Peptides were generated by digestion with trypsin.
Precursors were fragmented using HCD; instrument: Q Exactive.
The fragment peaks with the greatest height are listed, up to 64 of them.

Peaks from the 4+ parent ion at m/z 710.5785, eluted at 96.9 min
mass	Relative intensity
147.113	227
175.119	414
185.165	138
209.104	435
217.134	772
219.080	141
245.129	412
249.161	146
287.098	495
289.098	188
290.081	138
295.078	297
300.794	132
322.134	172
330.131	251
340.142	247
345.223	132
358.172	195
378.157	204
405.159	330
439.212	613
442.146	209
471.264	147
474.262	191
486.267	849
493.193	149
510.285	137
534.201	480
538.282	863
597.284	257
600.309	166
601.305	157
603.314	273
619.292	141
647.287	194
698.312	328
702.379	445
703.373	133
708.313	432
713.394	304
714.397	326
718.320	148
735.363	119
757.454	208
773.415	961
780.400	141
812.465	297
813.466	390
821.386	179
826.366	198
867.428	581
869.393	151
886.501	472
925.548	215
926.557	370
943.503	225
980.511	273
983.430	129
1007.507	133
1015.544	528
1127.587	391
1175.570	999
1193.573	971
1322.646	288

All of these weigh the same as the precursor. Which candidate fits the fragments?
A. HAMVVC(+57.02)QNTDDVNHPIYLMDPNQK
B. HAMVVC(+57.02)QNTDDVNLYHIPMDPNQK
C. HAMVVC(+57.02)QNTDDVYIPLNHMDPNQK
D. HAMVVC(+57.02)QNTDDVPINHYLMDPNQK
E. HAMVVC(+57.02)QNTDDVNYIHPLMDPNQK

C, HAMVVC(+57.02)QNTDDVYIPLNHMDPNQK. b and y ions that find a matching peak: 10 for A, 10 for B, 13 for C, 10 for D and 10 for E.

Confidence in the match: 0.99
Ion assignments: {"y1": 147.113, "y4": 486.267, "y7": 869.393, "y8": 983.430, "y10": 1193.573, "y10++": 597.284, "y12++": 735.363, "b2": 209.104, "b3": 340.142, "b4": 439.212, "b5": 538.282, "b6": 698.312, "b7": 826.366, "y10-H2O": 1175.570, "b3-H2O": 322.134, "a5": 510.285, "int DDV": 330.131, "int DDVY": 493.193, "int PLNHMD": 708.313}
Likely interfering peptide: M(+15.99)M(+15.99)FLSSATAFQR (2+, m/z 711.33): y1 175.119, b2 295.078, b3 442.146, y7 780.400, y8 867.428, y9 980.511, y10 1127.587